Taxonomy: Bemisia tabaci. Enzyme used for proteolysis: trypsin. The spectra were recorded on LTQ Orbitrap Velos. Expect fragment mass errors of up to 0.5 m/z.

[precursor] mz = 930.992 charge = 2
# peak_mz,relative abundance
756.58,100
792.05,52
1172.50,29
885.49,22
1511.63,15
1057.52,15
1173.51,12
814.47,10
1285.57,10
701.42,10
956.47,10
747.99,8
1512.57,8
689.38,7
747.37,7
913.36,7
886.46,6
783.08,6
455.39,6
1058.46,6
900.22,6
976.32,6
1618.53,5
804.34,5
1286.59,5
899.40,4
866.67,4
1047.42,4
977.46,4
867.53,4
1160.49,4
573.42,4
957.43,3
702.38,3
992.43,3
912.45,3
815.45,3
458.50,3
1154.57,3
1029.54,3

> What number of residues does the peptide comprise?
17 residues.

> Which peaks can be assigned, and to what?
y14++: 756.58
y15++: 792.05
y11+: 1172.50
y8+: 885.49
y14+: 1511.63
y10+: 1057.52
y11+ isotope: 1173.51
y7+: 814.47
y12+: 1285.57
y6+: 701.42
y9+: 956.47
y14+ isotope: 1512.57
b6+: 689.38
y14-H2O++: 747.37
y8+ isotope: 886.46
y10+ isotope: 1058.46
b9+: 976.32
b7+: 804.34
y12+ isotope: 1286.59
b10+: 1047.42
b9+ isotope: 977.46
b11+: 1160.49
y5+: 573.42
y9+ isotope: 957.43
y6+ isotope: 702.38
y7+ isotope: 815.45
y11-H2O+: 1154.57
b10-H2O+: 1029.54

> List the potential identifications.
#1 FMAPEIDTAALQDLVVK (very high, 99%)

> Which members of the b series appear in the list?
b6, b7, b9, b10 and b11.